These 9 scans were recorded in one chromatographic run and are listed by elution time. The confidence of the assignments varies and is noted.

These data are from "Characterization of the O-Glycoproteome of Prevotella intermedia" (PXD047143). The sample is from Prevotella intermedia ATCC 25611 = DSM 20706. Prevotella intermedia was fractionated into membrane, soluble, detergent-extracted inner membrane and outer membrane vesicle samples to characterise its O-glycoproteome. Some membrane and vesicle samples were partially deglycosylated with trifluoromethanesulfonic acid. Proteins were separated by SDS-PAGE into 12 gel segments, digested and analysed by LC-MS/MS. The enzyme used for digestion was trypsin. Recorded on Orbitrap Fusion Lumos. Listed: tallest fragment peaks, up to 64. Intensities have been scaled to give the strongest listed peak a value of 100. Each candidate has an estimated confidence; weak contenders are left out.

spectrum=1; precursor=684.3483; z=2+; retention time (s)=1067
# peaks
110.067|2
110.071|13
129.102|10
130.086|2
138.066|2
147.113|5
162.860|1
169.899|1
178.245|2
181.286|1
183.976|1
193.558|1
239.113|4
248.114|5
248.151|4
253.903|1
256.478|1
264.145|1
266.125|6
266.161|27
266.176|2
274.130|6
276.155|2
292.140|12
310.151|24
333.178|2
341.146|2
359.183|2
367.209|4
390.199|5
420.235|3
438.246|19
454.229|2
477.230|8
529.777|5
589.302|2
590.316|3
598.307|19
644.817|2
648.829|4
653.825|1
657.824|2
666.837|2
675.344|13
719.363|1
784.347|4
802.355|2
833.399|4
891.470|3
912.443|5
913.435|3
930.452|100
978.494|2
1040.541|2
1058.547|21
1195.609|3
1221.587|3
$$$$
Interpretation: ATHKPNELSGGEK (99%)
Mods: none
Fragment assignments: 930.452 (y9) | 266.161 (int(HK)) | 310.151 (b3) | 1058.547 (y10) | 598.307 (y11^2) | 438.246 (b4) | 110.071 (imm(H)) | 675.344 (precursor-H2O^2) | 292.140 (b3-H2O) | 129.102 (y1-H2O) | 477.230 (y5) | 147.113 (y1) | 390.199 (y4) | 912.443 (y9-H2O) | 529.777 (y10^2) | 648.829 (y12^2) | 833.399 (y8) | 367.209 (int(THK)) | 239.113 (int(TH)) | 420.235 (b4-H2O) | 1195.609 (y11) | 590.316 (y6) | 1221.587 (b12) | 891.470 (b8) | 454.229 (int(PNEL)) | 333.178 (y3) | 589.302 (y11-H2O^2) | 1040.541 (y10-H2O) | 341.146 (int(PNE)) | 130.086 (y1-NH3) | 978.494 (b9) | 276.155 (y2) | 719.363 (y7)

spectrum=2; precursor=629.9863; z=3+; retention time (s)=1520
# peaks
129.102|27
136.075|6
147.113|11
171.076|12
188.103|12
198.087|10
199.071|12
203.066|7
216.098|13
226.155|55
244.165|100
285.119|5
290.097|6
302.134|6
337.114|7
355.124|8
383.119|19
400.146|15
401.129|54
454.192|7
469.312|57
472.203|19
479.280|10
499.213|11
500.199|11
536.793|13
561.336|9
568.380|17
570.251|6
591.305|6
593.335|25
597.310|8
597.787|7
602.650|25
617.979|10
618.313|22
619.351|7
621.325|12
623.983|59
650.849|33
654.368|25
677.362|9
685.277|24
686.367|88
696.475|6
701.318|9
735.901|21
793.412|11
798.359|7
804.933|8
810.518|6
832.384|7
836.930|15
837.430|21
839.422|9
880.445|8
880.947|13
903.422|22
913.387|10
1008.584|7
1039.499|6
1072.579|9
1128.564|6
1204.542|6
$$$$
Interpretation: QSSDVADIDM(ox)NKVPKPK (99%)
Mods: oxidation on M10 | Source protein: ATP-dependent Clp protease ATP-binding subunit ClpX (clpX, A0A0H5B2X5)
Fragment assignments: 244.165 (y2) | 686.367 (y12^2) | 623.983 (precursor-H2O^3) | 469.312 (y4) | 226.155 (y2-H2O) | 401.129 (b4-NH3) | 650.849 (y11^2) | 129.102 (y1-H2O) | 593.335 (y10^2) | 654.368 (y12-CH4SO^2) | 685.277 (b7-H2O) | 837.430 (y15^2 iso1) | 735.901 (y13^2) | 568.380 (y5) | 836.930 (y15^2) | 400.146 (b4-H2O) | 880.947 (y16^2 iso1) | 536.793 (y9^2) | 216.098 (b2) | 188.103 (a2) | 199.071 (b2-NH3) | 500.199 (b5-NH3) | 499.213 (b5-H2O) | 147.113 (y1) | 793.412 (y14^2) | 913.387 (b9-H2O) | 479.280 (y8^2) | 198.087 (b2-H2O) | 701.318 (b13-H2O^2) | 561.336 (y10-CH4SO^2) | 677.362 (y12-H2O^2) | 1072.579 (y9) | 804.933 (y15-CH4SO^2) | 880.445 (y16^2) | 203.066 (int(SD)) | 1008.584 (y9-CH4SO) | 798.359 (b8-H2O) | 696.475 (y6) | 570.251 (b6-H2O) | 810.518 (y7) | 302.134 (int(SDV)) | 290.097 (int(SSD)) | 285.119 (b3-H2O)

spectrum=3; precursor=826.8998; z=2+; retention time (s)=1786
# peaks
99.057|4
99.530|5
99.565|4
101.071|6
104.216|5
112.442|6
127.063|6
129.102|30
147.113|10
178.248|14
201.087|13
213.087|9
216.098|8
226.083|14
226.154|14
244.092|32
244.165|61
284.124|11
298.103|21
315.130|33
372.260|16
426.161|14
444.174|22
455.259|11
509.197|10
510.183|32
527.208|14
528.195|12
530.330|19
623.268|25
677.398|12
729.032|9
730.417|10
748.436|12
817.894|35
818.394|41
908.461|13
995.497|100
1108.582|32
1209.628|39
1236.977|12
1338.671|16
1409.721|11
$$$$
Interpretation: QDAETISC(cam)AFSAKPK (99%)
Mods: carbamidomethylation on C8
Fragment assignments: 995.497 (y9) | 244.165 (y2) | 818.394 (precursor-NH3^2) | 1209.628 (y11) | 817.894 (precursor-H2O^2) | 315.130 (b3) | 244.092 (b2) | 1108.582 (y10) | 129.102 (y1-H2O) | 444.174 (b4) | 298.103 (b3-NH3) | 530.330 (y5) | 1338.671 (y12) | 372.260 (y3) | 527.208 (b5-H2O) | 426.161 (b4-H2O) | 226.083 (b2-H2O) | 226.154 (y2-H2O) | 201.087 (int(AE)) | 908.461 (y8) | 748.436 (y7) | 677.398 (y6) | 528.195 (b5-NH3) | 1409.721 (y13) | 147.113 (y1) | 730.417 (y7-H2O) | 216.098 (a2) | 101.071 (a1)

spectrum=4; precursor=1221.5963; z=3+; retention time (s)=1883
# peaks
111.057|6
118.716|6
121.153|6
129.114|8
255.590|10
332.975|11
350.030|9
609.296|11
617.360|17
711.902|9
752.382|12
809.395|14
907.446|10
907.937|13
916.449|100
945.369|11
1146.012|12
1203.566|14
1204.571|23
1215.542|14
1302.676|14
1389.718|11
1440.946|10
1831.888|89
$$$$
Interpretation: (pyro)-QSNSEYILLLNPDTFISENIIADALNFMDNHK (45%); C(cam)ISYEVRGLHYQAIGFANQSGGYELRDNGIFK (5%)
Fragment assignments for the first candidate: 916.449 (y16^2) | 1831.888 (b16) | 907.937 (y16-NH3^2) | 907.446 (y16-H2O^2)

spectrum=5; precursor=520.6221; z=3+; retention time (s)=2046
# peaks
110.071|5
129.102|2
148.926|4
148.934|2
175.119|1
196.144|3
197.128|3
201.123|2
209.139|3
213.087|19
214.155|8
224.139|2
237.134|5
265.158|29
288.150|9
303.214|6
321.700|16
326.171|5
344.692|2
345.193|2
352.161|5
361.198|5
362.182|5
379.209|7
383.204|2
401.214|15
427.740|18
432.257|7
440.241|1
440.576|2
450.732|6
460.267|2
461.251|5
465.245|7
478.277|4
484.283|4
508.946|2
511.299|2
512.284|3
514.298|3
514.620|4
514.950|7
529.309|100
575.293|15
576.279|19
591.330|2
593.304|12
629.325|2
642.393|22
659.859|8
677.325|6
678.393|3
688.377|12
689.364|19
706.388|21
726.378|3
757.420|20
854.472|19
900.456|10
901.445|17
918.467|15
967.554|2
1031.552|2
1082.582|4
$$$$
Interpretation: QIHVDLPDLPERK (99%)
Mods: none | Source protein: ATP-dependent zinc metalloprotease FtsH (ftsH, A0A2G9IGA4)
Fragment assignments: 529.309 (y4) | 265.158 (y4^2) | 642.393 (y5) | 706.388 (b6) | 757.420 (y6) | 576.279 (b5-NH3) | 213.087 (int(PD)) | 854.472 (y7) | 689.364 (b6-NH3) | 427.740 (y7^2) | 901.445 (b8-NH3) | 321.700 (y5^2) | 575.293 (b5-H2O) | 918.467 (b8) | 593.304 (b5) | 688.377 (b6-H2O) | 900.456 (b8-H2O) | 288.150 (b5-H2O^2) | 214.155 (a2) | 659.859 (y11^2) | 514.950 (precursor-NH3^3) | 379.209 (b3) | 432.257 (y3) | 465.245 (int(IHVD)) | 303.214 (y2) | 450.732 (b8-H2O^2) | 352.161 (int(HVD)) | 326.171 (int(DLP)) | 461.251 (b4-NH3) | 237.134 (int(HV)) | 361.198 (b3-H2O) | 362.182 (b3-NH3) | 110.071 (imm(H)) | 484.283 (y8^2) | 478.277 (b4) | 514.620 (precursor-H2O^3) | 1082.582 (y9) | 678.393 (a6) | 512.284 (y4-NH3) | 209.139 (int(HV-CO)) | 460.267 (b4-H2O) | 511.299 (y4-H2O) | 383.204 (int(PER)) | 224.139 (b2-H2O) | 344.692 (b6-H2O^2) | 440.576 (y11^3 iso1) | 129.102 (y1-H2O) | 1031.552 (b9) | 591.330 (y10^2) | 967.554 (y8) | 629.325 (b11^2) | 440.241 (y11^3)

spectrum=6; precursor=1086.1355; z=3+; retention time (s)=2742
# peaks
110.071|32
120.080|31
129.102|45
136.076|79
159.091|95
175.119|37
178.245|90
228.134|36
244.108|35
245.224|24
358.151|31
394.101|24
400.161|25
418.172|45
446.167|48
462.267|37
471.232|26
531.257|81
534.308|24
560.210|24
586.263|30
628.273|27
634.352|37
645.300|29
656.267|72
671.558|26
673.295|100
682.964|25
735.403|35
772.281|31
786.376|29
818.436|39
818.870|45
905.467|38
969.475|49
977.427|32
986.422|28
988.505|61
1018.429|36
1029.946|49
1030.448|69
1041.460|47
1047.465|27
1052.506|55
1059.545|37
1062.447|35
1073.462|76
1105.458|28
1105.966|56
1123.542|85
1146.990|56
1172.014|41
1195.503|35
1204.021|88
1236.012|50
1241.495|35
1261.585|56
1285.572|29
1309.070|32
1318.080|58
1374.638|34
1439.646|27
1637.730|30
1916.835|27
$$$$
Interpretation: ISDGWNINFSSGYDFDNHAM(ox)SM(ox)TTASLSR (90%)
Mods: oxidation on M20 and oxidation on M22
Fragment assignments: 673.295 (b6) | 159.091 (imm(W)) | 1204.021 (y22-CH4SO^2) | 1123.542 (y11-CH4SO) | 136.076 (imm(Y)) | 1073.462 (y20-CH4SO^2) | 656.267 (b6-NH3) | 1105.966 (y20^2 iso1) | 1052.506 (y10-CH4SO) | 1236.012 (y22^2) | 969.475 (y9) | 446.167 (int(SDGW)) | 818.436 (y8-CH4SO) | 905.467 (y9-CH4SO) | 462.267 (y4) | 634.352 (y6) | 175.119 (y1) | 1018.429 (y18^2) | 1062.447 (b19-NH3^2) | 735.403 (y7) | 1374.638 (y13-CH4SO) | 110.071 (imm(H)) | 120.080 (imm(F)) | 358.151 (int(GWN)) | 645.300 (a6) | 786.376 (b7) | 1105.458 (y20^2) | 986.422 (y18-CH4SO^2) | 471.232 (int(GWNI))

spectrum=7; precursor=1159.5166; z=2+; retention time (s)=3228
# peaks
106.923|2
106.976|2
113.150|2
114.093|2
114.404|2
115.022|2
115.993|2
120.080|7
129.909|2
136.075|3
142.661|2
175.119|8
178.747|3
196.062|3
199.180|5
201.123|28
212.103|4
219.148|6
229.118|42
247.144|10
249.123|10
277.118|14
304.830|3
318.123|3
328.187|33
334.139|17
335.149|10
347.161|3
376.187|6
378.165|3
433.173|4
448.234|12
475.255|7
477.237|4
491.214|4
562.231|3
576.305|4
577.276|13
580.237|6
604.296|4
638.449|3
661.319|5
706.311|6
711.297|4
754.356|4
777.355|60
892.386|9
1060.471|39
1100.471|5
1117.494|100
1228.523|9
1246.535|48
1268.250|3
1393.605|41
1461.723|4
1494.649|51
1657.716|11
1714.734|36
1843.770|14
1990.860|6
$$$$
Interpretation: DIVFEGYTFEGPADAEELC(cam)R (99%)
Mods: carbamidomethylation on C19
Fragment assignments: 1117.494 (y10) | 777.355 (y6) | 1494.649 (y13) | 1246.535 (y11) | 229.118 (b2) | 1393.605 (y12) | 1060.471 (y9) | 1714.734 (y15) | 328.187 (b3) | 201.123 (a2) | 334.139 (int(FEG)) | 1843.770 (y16) | 277.118 (int(FE)) | 577.276 (y4) | 448.234 (y3) | 1657.716 (y14) | 247.144 (int(VF)) | 249.123 (int(TF)) | 335.149 (y2) | 892.386 (y7) | 1228.523 (y11-H2O) | 175.119 (y1) | 475.255 (b4) | 120.080 (imm(F)) | 376.187 (int(VFE)) | 1990.860 (y17) | 219.148 (int(VF-CO)) | 1100.471 (y10-NH3) | 661.319 (b6) | 576.305 (a5) | 604.296 (b5) | 378.165 (int(TFE)) | 318.123 (y2-NH3) | 136.075 (imm(Y))

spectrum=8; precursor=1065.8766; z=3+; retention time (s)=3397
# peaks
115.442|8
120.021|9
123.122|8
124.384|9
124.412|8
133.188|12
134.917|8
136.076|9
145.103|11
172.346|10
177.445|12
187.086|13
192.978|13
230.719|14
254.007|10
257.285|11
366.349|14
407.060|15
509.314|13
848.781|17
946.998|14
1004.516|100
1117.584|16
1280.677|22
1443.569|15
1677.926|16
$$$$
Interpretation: GWTEALTLM(ox)PVGSKWEIYIPQELAYGAR (60%)
Fragment assignments: 1004.516 (y9) | 1280.677 (y11) | 1117.584 (y10) | 136.076 (imm(Y))

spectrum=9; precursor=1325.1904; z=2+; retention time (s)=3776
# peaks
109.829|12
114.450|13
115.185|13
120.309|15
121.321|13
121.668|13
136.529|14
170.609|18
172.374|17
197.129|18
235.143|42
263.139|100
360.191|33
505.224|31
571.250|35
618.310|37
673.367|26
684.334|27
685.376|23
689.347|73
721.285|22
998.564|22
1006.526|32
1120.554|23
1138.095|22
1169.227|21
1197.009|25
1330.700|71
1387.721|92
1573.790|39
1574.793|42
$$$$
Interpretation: YVIPVYGNGLWGPINGFIALNEDK (90%)
Mods: none | Source protein: Na(+)-translocating NADH-quinone reductase subunit C (nqrC, A0A2M8TRH9)
Fragment assignments: 263.139 (b2) | 1387.721 (y13) | 689.347 (y6) | 1330.700 (y12) | 235.143 (a2) | 1574.793 (y14 iso1) | 1573.790 (y14) | 618.310 (y5) | 360.191 (int(PVY)) | 1006.526 (y9) | 505.224 (y4) | 1120.554 (y10) | 197.129 (int(PV))